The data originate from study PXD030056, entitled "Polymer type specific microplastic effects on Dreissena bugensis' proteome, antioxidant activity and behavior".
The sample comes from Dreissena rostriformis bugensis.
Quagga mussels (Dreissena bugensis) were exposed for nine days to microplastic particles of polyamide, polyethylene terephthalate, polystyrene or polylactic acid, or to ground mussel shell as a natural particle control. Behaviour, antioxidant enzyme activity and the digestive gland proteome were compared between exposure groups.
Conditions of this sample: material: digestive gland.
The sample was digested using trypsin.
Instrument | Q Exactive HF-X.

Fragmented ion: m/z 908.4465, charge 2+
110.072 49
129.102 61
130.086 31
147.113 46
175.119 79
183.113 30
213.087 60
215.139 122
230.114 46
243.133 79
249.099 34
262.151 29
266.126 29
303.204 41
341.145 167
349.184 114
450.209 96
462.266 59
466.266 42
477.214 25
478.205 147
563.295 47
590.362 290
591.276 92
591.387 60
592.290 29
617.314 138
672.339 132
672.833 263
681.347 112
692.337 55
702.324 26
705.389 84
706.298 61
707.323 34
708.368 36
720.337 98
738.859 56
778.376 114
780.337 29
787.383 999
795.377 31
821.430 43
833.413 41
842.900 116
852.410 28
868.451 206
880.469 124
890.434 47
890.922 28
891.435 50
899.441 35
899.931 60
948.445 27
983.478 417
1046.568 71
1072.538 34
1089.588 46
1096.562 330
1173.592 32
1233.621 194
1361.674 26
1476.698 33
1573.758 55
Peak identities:
- y1, 175.119
- y2, 262.151
- y3, 349.184
- y4, 462.266
- y5, 590.362
- y6, 705.389
- y7, 868.451
- y8, 983.478
- y9, 1096.562
- y10, 1233.621
- y10²⁺, 617.314
- y11, 1361.674
- y11²⁺, 681.347
- y12, 1476.698
- y12²⁺, 738.859
- y13, 1573.758
- y13²⁺, 787.383
- b2, 243.133
- b6, 720.337
- b7, 833.413
- b8, 948.445
- y11-H2O²⁺, 672.339
- y11-NH3²⁺, 672.833
- y13-H2O²⁺, 778.376
- y14-H2O²⁺, 842.900
- b6-H2O, 702.324
- a2, 215.139
- a6, 692.337
- prec-H2O²⁺, 899.441
- prec-NH3²⁺, 899.931
- internal-PD, 213.087
- internal-QH, 266.126
- internal-PDQ, 341.145
- internal-PDQH, 478.205
- Imm-H, 110.072
Call: LEPDQHIDYDKISSR 0.99
Modified residues: none
Calculated monoisotopic mass: 1814.8799 Da
Share of listed intensity explained: 78%
Bonds covered: 13 of 14
Cleavage: one end was not made by the enzyme
Residues the ladder does not order: L1-E2